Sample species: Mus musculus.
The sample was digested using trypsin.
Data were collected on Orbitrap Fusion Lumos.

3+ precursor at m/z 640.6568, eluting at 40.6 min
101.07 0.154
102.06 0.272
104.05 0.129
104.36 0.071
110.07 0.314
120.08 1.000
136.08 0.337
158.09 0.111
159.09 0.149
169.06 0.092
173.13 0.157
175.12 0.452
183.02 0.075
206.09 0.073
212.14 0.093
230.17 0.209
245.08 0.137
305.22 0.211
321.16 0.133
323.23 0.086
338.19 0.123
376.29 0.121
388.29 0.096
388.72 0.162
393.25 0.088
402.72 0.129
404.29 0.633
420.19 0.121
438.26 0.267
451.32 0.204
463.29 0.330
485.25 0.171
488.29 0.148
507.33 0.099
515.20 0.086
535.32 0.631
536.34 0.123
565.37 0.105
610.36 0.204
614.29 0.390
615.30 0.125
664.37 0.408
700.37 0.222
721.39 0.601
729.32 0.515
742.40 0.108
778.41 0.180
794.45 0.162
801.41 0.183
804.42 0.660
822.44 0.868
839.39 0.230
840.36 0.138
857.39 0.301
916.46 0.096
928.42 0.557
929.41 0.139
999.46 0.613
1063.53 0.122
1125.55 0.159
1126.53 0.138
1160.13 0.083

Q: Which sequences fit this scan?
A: {"[+304.2071]-VMEGTVAAQDEFYR": "99%"}

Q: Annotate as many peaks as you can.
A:
- 120.08: imm(F)
- 822.44: b5
- 804.42: b5-H2O
- 404.29: b1
- 535.32: b2
- 999.46: y8
- 721.39: b4
- 928.42: y7
- 729.32: y5
- 175.12: y1
- 664.37: b3
- 614.29: y4
- 136.08: imm(Y)
- 857.39: y6
- 102.06: imm(E)
- 305.22: intact tag
- 485.25: y3
- 794.45: a5
- 101.07: imm(Q)
- 840.36: y6-NH3
- 245.08: int DE
- 321.16: y2-NH3
- 104.05: imm(M)
- 338.19: y2
- 420.19: y6-H2O 2+
- 376.29: a1
- 158.09: y1-NH3
- 507.33: a2

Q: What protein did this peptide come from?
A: Tyrosine-protein kinase CSK (Csk, P41241), residues 172 to 185.

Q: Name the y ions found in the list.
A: y1, y2, y3, y4, y5, y6, y7 and y8.

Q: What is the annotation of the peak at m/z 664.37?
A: It is b3 at m/z 664.37: the first 3 residues (VME), charge 1+.

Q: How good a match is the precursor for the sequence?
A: m/z calculated: 640.6546. Resulting error: +3.4 ppm.